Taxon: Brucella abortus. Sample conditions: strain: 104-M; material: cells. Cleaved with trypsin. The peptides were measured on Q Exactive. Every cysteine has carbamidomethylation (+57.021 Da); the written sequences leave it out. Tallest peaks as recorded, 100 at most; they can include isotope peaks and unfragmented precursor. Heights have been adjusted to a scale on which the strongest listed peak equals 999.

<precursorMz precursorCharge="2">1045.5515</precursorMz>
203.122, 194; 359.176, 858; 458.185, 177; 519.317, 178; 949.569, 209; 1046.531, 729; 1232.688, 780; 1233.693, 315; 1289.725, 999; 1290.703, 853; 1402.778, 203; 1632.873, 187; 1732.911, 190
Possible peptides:
1. MVQVDDLGPGELGFITASIK: good, 90%
Modifications: none
Mass error: +5.7 ppm
Explained intensity: 67%
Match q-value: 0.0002
Protein match: Elongation factor 4 (lepA, Q576S5)
Order not fixed by the main ion series: M1-Q3, P9-E11, L12-I15, T16-K20
Ion assignments: 519.32 y5, 949.57 y9, 1232.69 y12, 1289.73 y13, 1402.78 y14, 1632.87 y16, 359.18 b3, 203.12 a2, 1233.69 y12+i